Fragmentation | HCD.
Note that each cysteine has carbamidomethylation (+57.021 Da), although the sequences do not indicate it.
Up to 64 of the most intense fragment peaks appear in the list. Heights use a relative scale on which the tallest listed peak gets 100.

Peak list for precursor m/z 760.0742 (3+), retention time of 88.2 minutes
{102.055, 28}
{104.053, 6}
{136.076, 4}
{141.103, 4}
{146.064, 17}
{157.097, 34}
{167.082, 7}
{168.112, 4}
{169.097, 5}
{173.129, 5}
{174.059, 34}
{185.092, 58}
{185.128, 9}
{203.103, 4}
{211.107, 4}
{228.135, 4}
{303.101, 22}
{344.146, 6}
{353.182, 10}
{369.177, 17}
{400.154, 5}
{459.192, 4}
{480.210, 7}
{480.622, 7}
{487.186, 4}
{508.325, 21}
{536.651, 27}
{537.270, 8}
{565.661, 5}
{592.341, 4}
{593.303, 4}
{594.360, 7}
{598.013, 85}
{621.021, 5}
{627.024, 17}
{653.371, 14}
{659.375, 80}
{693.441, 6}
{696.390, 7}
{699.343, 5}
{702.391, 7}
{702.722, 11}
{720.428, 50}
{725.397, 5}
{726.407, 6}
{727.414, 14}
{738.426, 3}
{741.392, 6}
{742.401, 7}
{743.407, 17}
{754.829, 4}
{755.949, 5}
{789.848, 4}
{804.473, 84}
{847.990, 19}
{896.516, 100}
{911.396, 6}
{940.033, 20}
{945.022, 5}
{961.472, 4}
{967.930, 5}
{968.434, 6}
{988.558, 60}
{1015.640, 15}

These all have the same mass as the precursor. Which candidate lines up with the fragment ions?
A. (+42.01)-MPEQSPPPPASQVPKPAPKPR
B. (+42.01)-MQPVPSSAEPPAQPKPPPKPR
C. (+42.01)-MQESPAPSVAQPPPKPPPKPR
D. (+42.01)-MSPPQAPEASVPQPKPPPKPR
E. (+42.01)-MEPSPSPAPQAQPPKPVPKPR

E
Series b and y, matched ions: 3 for A, 1 for B, 1 for C, 1 for D and 14 for E.

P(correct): 99%
Identified fragments:
102.055	imm. E
104.053	imm. M
141.103	int(PA-CO)
146.064	a1+
157.097	int(PS-CO)
167.082	int(PS-H2O)
169.097	int(PA)
174.059	b1+
185.092	int(PS)
303.101	b2+
353.182	int(PSPA)
369.177	int(PSPS)
400.154	b3+
459.192	a4+
487.186	b4+
508.325	y9++
537.270	int(PSPSPA)
593.303	int(PAPQAQ)
627.024	y18+++
659.375	y19+++
693.441	y6+
702.391	y20+++
702.722	y20+++ isotope
720.428	y13++
755.949	y14++
804.473	y15++
847.990	y16++
896.516	y17++
940.033	y18++
988.558	y19++
1015.640	y9+